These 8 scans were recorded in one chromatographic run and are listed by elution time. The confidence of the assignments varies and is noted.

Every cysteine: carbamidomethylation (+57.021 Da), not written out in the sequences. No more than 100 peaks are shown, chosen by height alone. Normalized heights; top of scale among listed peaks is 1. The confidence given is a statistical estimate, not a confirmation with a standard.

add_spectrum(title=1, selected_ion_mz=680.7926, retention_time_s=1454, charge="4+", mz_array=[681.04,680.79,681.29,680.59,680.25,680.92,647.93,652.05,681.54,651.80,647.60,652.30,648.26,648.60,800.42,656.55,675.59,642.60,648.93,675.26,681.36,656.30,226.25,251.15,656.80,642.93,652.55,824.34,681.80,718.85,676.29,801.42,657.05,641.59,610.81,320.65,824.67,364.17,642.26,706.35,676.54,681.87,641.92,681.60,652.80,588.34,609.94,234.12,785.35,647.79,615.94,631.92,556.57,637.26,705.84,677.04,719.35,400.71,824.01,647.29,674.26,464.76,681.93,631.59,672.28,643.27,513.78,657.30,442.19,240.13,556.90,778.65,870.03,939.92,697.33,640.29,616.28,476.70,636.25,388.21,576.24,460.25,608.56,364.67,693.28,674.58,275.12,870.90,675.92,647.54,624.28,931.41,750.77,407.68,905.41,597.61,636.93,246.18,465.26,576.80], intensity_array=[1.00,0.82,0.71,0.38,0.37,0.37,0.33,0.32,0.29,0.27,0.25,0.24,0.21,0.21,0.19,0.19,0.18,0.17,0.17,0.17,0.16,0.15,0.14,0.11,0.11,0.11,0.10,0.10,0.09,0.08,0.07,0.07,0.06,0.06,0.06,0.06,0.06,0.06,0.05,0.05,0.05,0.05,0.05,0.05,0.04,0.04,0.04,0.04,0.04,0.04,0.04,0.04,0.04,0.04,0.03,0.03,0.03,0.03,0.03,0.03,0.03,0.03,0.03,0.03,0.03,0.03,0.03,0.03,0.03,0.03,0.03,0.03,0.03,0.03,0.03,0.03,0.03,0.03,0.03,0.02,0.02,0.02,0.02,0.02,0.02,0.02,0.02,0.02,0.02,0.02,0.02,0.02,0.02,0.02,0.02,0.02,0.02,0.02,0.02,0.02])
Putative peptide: IHHHDSSS[Phospho]SSESEYEKPDSPSAVK
Confidence: 45%
Close rivals: IHHHDSSSSS[Phospho]ESEYEKPDSPSAVK (20%); IHHHDSSSS[Phospho]SESEYEKPDSPSAVK (20%); IHHHDSS[Phospho]SSSESEYEKPDSPSAVK (10%)
The doubt is over which residue is modified.
Peak labels, assuming the first:
246.18,y2
588.34,y6
800.42,y8
400.71,y8 2+
464.76,y9 2+
610.81,y11 2+
718.85,y13 2+
824.01,y22 3+
251.15,b2
388.21,b3
640.29,b5
320.65,b5 2+
364.17,b6 2+
407.68,b7 2+
750.77,b13 2+
442.19,b8-H3PO4 2+
637.26,b12-H3PO4 2+
656.30,precursor-H3PO4 4+
676.29,precursor-H2O 4+
676.54,precursor-NH3 4+
680.79,precursor 4+
364.67,b6 2+ 13C
465.26,y9 2+ 13C
656.55,precursor-H3PO4 4+ 13C
656.80,precursor-H3PO4 4+ 13C2
657.05,precursor-H3PO4 4+ 13C3
681.04,precursor 4+ 13C
681.29,precursor 4+ 13C2
719.35,y13 2+ 13C
801.42,y8 13C

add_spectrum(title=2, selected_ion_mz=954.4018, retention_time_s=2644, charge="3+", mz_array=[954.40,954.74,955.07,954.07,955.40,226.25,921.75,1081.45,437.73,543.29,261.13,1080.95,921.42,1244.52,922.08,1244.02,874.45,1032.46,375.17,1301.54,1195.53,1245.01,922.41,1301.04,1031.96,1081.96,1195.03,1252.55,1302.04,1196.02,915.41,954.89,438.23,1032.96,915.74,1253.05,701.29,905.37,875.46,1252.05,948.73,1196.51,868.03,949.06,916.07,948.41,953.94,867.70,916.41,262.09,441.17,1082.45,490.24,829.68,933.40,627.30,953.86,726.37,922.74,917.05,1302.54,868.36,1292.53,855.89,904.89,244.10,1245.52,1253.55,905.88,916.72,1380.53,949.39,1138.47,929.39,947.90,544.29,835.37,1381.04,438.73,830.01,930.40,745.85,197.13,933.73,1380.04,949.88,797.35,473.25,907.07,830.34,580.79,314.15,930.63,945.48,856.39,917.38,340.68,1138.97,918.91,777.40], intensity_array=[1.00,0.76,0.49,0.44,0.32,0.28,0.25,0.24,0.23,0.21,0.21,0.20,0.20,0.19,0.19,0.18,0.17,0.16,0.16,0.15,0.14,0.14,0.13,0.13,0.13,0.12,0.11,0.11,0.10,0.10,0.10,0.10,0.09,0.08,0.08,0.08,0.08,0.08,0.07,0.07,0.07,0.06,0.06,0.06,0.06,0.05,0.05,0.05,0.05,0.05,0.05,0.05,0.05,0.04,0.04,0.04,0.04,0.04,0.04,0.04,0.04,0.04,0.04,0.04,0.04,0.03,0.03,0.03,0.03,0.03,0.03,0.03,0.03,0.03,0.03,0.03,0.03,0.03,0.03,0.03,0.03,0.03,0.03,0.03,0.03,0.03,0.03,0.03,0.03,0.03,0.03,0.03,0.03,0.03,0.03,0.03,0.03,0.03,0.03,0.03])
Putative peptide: IM[Oxidation]NPNDPEYNS[Phospho]DSQSQAPPHPPSSR
Confidence: 95%
Modifications: oxidation on M2 and phosphorylation on S11
Molecular formula: C115H174N35O47PS
Peak labels:
543.29,y5
340.68,y6 2+
777.40,y7
874.45,y8
437.73,y8 2+
945.48,y9
473.25,y9 2+
580.79,y11 2+
745.85,y14 2+
1080.95,y19 2+
1138.47,y20 2+
1244.02,y22 2+
829.68,y22 3+
1301.04,y23 2+
867.70,y23 3+
261.13,b2
375.17,b3
701.29,b6
918.91,y17-H3PO4 2+
1031.96,y19-H3PO4 2+
1195.03,y22-H3PO4 2+
1252.05,y23-H3PO4 2+
1292.53,y23-NH3 2+
197.13,b2-CH4SO
948.41,precursor-H2O 3+
954.40,precursor 3+
262.09,int. M[Oxidation]N
441.17,int. NPND
438.23,y8 2+ 13C
438.73,y8 2+ 13C2
544.29,y5 13C
830.01,y22 3+ 13C
830.34,y22 3+ 13C2
868.03,y23 3+ 13C
868.36,y23 3+ 13C2
875.46,y8 13C
954.74,precursor 3+ 13C
955.07,precursor 3+ 13C2
955.40,precursor 3+ 13C3
1032.46,y19-H3PO4 2+ 13C
1032.96,y19-H3PO4 2+ 13C2
1081.45,y19 2+ 13C
1081.96,y19 2+ 13C2
1082.45,y19 2+ 13C3
1138.97,y20 2+ 13C
1195.53,y22-H3PO4 2+ 13C
1196.02,y22-H3PO4 2+ 13C2
1196.51,y22-H3PO4 2+ 13C3
1244.52,y22 2+ 13C
1245.01,y22 2+ 13C2
1245.52,y22 2+ 13C3
1252.55,y23-H3PO4 2+ 13C
1253.05,y23-H3PO4 2+ 13C2
1253.55,y23-H3PO4 2+ 13C3
1301.54,y23 2+ 13C
1302.04,y23 2+ 13C2
1302.54,y23 2+ 13C3

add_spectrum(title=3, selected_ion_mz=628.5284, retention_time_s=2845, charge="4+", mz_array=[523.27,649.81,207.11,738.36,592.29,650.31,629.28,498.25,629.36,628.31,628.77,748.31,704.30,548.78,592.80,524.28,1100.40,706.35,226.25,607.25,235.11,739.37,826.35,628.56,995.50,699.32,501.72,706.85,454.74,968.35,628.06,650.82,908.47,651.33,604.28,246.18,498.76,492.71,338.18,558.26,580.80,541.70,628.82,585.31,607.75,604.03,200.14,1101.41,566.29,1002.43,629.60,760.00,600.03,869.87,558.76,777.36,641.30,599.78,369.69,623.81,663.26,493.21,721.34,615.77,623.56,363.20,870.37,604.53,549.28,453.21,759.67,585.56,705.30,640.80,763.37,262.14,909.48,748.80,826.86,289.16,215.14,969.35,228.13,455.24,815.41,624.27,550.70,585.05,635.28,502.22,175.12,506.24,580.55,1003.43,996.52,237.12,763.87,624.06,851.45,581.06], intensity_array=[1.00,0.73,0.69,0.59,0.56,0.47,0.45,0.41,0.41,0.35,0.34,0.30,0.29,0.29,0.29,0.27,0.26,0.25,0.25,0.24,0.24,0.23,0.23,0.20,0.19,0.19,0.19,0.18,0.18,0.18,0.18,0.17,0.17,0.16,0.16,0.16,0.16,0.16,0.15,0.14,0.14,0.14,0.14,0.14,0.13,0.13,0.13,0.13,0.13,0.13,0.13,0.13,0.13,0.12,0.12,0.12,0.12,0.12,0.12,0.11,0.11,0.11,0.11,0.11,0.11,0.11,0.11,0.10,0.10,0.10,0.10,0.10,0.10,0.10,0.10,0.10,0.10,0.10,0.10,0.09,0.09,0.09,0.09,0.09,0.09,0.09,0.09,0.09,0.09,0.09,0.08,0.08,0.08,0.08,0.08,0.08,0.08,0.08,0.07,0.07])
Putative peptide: SFDRES[Phospho]PSNLDSTSGISQPHNR
Confidence: 99%
Modifications: phosphorylation on S6
Molecular formula: C99H156N33O42P
Peak labels:
175.12,y1
289.16,y2
523.27,y4
262.14,y4 2+
651.33,y5
738.36,y6
369.69,y6 2+
851.45,y7
908.47,y8
454.74,y8 2+
995.50,y9
498.25,y9 2+
548.78,y10 2+
592.29,y11 2+
649.81,y12 2+
706.35,y13 2+
763.37,y14 2+
759.67,y20 3+
235.11,b2
506.24,b4
635.28,b5
1100.40,b9
550.70,b9 2+
607.25,b10 2+
640.80,y12-H2O 2+
704.30,b6-H3PO4
968.35,b8-H2O
1002.43,b9-H3PO4
501.72,b9-H3PO4 2+
541.70,b9-H2O 2+
558.26,b10-H3PO4 2+
615.77,b11-H3PO4 2+
207.11,a2
604.03,precursor-H3PO4 4+
624.27,precursor-NH3 4+
200.14,int. NL-CO
228.13,int. NL
455.24,y8 2+ 13C
498.76,y9 2+ 13C
502.22,b9-H3PO4 2+ 13C
524.28,y4 13C
549.28,y10 2+ 13C
558.76,b10-H3PO4 2+ 13C
592.80,y11 2+ 13C
604.28,precursor-H3PO4 4+ 13C
604.53,precursor-H3PO4 4+ 13C2
607.75,b10 2+ 13C
641.30,y12-H2O 2+ 13C
650.31,y12 2+ 13C
650.82,y12 2+ 13C2
705.30,b6-H3PO4 13C
706.85,y13 2+ 13C
739.37,y6 13C
760.00,y20 3+ 13C
763.87,y14 2+ 13C
909.48,y8 13C
969.35,b8-H2O 13C
1003.43,b9-H3PO4 13C
1101.41,b9 13C

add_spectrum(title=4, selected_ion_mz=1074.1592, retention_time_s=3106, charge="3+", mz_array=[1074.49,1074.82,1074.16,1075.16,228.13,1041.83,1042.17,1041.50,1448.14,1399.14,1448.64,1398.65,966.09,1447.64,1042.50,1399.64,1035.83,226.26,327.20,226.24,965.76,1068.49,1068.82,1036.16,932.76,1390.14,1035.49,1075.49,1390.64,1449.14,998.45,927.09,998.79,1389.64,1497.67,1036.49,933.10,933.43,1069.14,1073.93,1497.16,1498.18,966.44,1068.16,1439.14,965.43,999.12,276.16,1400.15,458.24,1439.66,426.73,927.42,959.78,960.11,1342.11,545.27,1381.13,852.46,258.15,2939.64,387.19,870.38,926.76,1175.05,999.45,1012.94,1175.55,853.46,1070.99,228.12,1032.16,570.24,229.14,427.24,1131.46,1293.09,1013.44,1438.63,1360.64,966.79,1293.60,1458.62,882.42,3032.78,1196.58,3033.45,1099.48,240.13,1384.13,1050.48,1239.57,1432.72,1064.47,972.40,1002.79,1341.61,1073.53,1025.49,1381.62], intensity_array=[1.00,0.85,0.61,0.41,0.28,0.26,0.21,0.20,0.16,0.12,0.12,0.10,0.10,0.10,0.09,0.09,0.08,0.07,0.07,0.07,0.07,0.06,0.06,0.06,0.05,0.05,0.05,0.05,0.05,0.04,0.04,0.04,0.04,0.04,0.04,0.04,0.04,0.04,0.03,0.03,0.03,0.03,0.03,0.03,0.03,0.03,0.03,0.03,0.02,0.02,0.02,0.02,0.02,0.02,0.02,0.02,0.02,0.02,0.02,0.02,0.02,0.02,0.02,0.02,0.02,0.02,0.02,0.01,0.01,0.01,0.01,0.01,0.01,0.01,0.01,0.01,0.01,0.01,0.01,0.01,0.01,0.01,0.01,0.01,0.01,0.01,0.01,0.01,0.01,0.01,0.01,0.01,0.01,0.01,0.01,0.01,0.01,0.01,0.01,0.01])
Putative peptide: VQVPDDEIKGDGHDSVAAQKEETS[Phospho]SIEEK
Confidence: 35%
Close rivals: VQVPDDEIKGDGHDSVAAQKEETSS[Phospho]IEEK (35%); VQVPDDEIKGDGHDSVAAQKEET[Phospho]SSIEEK (20%)
The doubt is over which residue is modified.
Peak labels, assuming the first:
276.16,y2
1458.62,y12
1012.94,y18 2+
1447.64,y26 2+
1497.16,y27 2+
998.45,y27 3+
228.13,b2
327.20,b3
1196.58,b11
258.15,y2-H2O
387.19,y3-H2O
1398.65,y26-H3PO4 2+
1438.63,y26-H2O 2+
1041.50,precursor-H3PO4 3+
1068.16,precursor-H2O 3+
1074.16,precursor 3+
570.24,int. PDDEI
229.14,b2 13C
998.79,y27 3+ 13C
999.12,y27 3+ 13C2
999.45,y27 3+ 13C3
1013.44,y18 2+ 13C
1041.83,precursor-H3PO4 3+ 13C
1042.17,precursor-H3PO4 3+ 13C2
1042.50,precursor-H3PO4 3+ 13C3
1068.49,precursor-H2O 3+ 13C
1068.82,precursor-H2O 3+ 13C2
1074.49,precursor 3+ 13C
1074.82,precursor 3+ 13C2
1075.16,precursor 3+ 13C3
1399.14,y26-H3PO4 2+ 13C
1399.64,y26-H3PO4 2+ 13C2
1400.15,y26-H3PO4 2+ 13C3
1448.14,y26 2+ 13C
1448.64,y26 2+ 13C2
1449.14,y26 2+ 13C3
1497.67,y27 2+ 13C
1498.18,y27 2+ 13C2

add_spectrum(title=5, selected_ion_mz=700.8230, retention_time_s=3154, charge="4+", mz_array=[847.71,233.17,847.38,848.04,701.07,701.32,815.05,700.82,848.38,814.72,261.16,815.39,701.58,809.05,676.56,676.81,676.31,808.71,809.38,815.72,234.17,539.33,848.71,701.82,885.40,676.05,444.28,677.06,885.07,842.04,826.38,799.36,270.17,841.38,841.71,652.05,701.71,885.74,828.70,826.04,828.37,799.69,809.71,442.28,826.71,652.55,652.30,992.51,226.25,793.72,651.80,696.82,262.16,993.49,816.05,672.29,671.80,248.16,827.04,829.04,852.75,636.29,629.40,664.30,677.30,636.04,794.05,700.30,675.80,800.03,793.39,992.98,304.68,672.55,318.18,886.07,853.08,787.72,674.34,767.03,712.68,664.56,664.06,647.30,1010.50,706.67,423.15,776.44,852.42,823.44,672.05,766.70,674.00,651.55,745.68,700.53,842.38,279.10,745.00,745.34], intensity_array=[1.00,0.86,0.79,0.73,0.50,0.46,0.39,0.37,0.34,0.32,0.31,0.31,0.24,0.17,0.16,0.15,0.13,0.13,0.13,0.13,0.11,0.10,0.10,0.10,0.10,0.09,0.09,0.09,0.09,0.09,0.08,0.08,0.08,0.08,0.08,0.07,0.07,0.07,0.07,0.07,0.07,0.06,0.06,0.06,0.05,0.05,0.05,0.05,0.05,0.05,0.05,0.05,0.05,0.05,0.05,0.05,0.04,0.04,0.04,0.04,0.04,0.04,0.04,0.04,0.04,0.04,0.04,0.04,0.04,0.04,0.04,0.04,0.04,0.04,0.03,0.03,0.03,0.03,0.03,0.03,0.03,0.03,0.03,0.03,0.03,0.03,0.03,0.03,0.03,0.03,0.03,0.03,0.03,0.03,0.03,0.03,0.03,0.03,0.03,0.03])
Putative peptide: FLGSYDSS[Phospho]DKEKEELSEM[Oxidation]GKPVTK
Confidence: 50%
Close rivals: FLGSYDS[Phospho]SDKEKEELSEM[Oxidation]GKPVTK (50%)
The doubt is over which residue is modified.
Peak labels, assuming the first:
248.16,y2
444.28,y4
629.40,y6
776.44,y7
992.51,y9
745.00,y19 3+
799.36,y20 3+
828.37,y21 3+
847.38,y22 3+
885.07,y23 3+
664.06,y23 4+
261.16,b2
318.18,b3
1010.50,y18-H3PO4 2+
233.17,a2
700.82,precursor 4+
279.10,int. YD
423.15,int. GSYD
234.17,a2 13C
262.16,b2 13C
664.30,y23 4+ 13C
664.56,y23 4+ 13C2
701.07,precursor 4+ 13C
701.32,precursor 4+ 13C2
701.58,precursor 4+ 13C3
745.34,y19 3+ 13C
745.68,y19 3+ 13C2
799.69,y20 3+ 13C
800.03,y20 3+ 13C2
828.70,y21 3+ 13C
829.04,y21 3+ 13C2
847.71,y22 3+ 13C
848.04,y22 3+ 13C2
848.38,y22 3+ 13C3
885.40,y23 3+ 13C
885.74,y23 3+ 13C2
886.07,y23 3+ 13C3

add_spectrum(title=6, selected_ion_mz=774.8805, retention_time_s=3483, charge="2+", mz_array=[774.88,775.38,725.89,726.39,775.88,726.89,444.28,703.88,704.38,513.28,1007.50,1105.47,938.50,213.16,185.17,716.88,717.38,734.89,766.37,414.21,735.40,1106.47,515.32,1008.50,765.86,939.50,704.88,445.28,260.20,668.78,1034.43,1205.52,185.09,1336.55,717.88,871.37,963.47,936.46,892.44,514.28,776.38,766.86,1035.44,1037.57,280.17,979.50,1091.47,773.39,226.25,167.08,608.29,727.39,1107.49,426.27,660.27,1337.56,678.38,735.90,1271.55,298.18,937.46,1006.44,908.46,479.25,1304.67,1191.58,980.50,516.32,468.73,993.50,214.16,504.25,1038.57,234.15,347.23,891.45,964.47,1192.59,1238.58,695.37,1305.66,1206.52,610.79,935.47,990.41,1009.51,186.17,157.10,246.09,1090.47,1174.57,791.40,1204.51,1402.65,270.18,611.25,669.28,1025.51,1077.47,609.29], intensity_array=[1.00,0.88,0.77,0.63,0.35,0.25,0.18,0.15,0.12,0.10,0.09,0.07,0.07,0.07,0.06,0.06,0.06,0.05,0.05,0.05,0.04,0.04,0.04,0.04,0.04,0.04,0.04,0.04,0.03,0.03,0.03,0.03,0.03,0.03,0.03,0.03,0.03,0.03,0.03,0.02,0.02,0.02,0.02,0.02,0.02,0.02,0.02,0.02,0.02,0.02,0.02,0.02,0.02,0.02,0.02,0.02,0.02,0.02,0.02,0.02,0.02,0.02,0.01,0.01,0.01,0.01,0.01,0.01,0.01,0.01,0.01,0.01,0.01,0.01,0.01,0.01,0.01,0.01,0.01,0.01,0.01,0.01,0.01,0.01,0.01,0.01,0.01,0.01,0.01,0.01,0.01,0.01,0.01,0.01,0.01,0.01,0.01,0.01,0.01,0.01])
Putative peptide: RSTS[Phospho]VPYYAPSIK
Confidence: 75%
Close rivals: RST[Phospho]SVPYYAPSIK (20%)
The doubt is over which residue is modified.
Peak labels, assuming the first:
260.20,y2
347.23,y3
444.28,y4
515.32,y5
678.38,y6
938.50,y8
1037.57,y9
871.37,b7
1034.43,b8
1105.47,b9
1402.65,b12
426.27,y4-H2O
414.21,b4-H3PO4
513.28,b5-H3PO4
936.46,b8-H3PO4
468.73,b8-H3PO4 2+
1007.50,b9-H3PO4
504.25,b9-H3PO4 2+
1191.58,b11-H3PO4
1271.55,b11-H2O
1304.67,b12-H3PO4
1006.44,a8
1077.47,a9
725.89,precursor-H3PO4 2+
766.37,precursor-NH3 2+
774.88,precursor 2+
157.10,int. PS-CO
167.08,int. PS-H2O
185.09,int. PS
280.17,int. PSI-H2O
298.18,int. PSI
445.28,y4 13C
514.28,b5-H3PO4 13C
516.32,y5 13C
726.39,precursor-H3PO4 2+ 13C
726.89,precursor-H3PO4 2+ 13C2
727.39,precursor-H3PO4 2+ 13C3
766.86,precursor-NH3 2+ 13C
775.38,precursor 2+ 13C
775.88,precursor 2+ 13C2
776.38,precursor 2+ 13C3
937.46,b8-H3PO4 13C
939.50,y8 13C
1008.50,b9-H3PO4 13C
1009.51,b9-H3PO4 13C2
1035.44,b8 13C
1038.57,y9 13C
1106.47,b9 13C
1192.59,b11-H3PO4 13C
1305.66,b12-H3PO4 13C

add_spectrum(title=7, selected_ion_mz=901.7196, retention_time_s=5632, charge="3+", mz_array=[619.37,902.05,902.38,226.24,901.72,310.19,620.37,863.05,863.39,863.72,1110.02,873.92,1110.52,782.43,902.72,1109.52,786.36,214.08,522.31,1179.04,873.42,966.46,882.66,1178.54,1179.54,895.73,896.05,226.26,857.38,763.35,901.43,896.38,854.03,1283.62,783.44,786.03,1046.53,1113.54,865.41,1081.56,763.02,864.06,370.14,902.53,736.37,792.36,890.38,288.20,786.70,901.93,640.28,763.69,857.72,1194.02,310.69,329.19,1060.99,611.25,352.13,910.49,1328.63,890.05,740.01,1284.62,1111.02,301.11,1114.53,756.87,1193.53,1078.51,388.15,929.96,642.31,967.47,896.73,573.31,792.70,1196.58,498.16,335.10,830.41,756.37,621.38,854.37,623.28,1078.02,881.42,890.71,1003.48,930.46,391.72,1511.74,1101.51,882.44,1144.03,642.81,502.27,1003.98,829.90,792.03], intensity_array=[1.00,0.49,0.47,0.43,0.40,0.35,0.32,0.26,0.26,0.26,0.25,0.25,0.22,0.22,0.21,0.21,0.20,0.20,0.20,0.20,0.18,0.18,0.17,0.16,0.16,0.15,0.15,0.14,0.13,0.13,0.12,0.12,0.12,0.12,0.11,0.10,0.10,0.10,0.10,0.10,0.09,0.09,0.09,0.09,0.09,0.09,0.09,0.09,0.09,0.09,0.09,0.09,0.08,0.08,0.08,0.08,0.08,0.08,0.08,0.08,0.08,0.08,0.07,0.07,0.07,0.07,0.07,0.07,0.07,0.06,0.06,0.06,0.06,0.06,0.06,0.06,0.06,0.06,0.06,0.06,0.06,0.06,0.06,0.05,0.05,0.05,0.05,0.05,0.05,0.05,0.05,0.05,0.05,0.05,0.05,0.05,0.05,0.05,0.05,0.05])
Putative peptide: GSSSS[Phospho]PDM[Oxidation]ISFDLSDGNQYPPHLR
Confidence: 95%
Modifications: phosphorylation on S5 and oxidation on M8
Molecular formula: C111H168N31O44PS
Peak labels:
288.20,y2
522.31,y4
619.37,y5
310.19,y5 2+
782.43,y6
391.72,y6 2+
910.49,y7
1081.56,y9
1196.58,y10
1283.62,y11
642.31,y11 2+
1511.74,y13
756.37,y13 2+
829.90,y14 2+
873.42,y15 2+
929.96,y16 2+
1003.48,y17 2+
1060.99,y18 2+
1109.52,y19 2+
1144.03,y20-H3PO4 2+
214.08,b3-H2O
301.11,b4-H2O
388.15,b5-H3PO4
895.73,precursor-H2O 3+
901.72,precursor 3+
310.69,y5 2+ 13C
620.37,y5 13C
621.38,y5 13C2
642.81,y11 2+ 13C
756.87,y13 2+ 13C
783.44,y6 13C
830.41,y14 2+ 13C
873.92,y15 2+ 13C
896.05,precursor-H2O 3+ 13C
896.38,precursor-H2O 3+ 13C2
902.05,precursor 3+ 13C
902.38,precursor 3+ 13C2
902.72,precursor 3+ 13C3
930.46,y16 2+ 13C
1003.98,y17 2+ 13C
1110.02,y19 2+ 13C
1110.52,y19 2+ 13C2
1111.02,y19 2+ 13C3
1284.62,y11 13C

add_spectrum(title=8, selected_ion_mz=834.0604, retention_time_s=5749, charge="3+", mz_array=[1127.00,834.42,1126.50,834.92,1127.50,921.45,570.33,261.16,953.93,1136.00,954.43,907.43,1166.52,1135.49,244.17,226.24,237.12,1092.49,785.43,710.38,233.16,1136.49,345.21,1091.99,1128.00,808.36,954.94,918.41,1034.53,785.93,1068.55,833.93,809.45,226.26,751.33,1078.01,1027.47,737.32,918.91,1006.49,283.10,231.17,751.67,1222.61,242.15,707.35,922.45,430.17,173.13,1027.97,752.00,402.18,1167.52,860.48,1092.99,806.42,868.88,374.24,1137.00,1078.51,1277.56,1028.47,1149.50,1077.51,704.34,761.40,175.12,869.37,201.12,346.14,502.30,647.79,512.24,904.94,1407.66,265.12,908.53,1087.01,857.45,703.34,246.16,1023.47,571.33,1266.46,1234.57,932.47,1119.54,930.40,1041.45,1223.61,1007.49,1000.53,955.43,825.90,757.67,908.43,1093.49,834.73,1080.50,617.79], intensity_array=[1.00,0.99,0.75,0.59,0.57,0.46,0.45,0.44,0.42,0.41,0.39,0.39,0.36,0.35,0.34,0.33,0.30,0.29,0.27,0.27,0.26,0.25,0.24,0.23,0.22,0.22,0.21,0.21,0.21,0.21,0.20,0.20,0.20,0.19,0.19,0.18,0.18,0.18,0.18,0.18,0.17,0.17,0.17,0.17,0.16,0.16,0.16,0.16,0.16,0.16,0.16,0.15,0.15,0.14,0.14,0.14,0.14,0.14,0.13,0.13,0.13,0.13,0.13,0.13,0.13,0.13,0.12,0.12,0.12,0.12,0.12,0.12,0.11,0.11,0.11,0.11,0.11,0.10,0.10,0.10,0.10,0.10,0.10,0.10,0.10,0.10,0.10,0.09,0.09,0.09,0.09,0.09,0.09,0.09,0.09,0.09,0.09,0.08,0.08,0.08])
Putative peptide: GLGDSSSSLKPS[Phospho]SSHTQVAFESIV
Confidence: 30%
Close rivals: GLGDSSSSLKPSS[Phospho]SHTQVAFESIV (25%); GLGDSSSSLKPSSS[Phospho]HTQVAFESIV (20%); GLGDSSSSLKPSSSHT[Phospho]QVAFESIV (10%)
The doubt is over which residue is modified.
Species: Arabidopsis thaliana
Peak labels, assuming the first:
231.17,y2
932.47,b10
868.88,b17 2+
918.41,b18 2+
953.93,b19 2+
1027.47,b20 2+
1091.99,b21 2+
1135.49,b22 2+
904.94,b19-H3PO4 2+
1126.50,b22-H2O 2+
918.91,b18 2+ 13C
954.43,b19 2+ 13C
954.94,b19 2+ 13C2
955.43,b19 2+ 13C3
1027.97,b20 2+ 13C
1028.47,b20 2+ 13C2
1092.49,b21 2+ 13C
1092.99,b21 2+ 13C2
1093.49,b21 2+ 13C3
1127.00,b22-H2O 2+ 13C
1127.50,b22-H2O 2+ 13C2
1128.00,b22-H2O 2+ 13C3

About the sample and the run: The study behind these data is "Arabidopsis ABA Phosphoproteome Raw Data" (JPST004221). Species of origin: Arabidopsis thaliana. Cleaved with trypsin. Fragmentation was carried out by HCD, with Q Exactive as the instrument.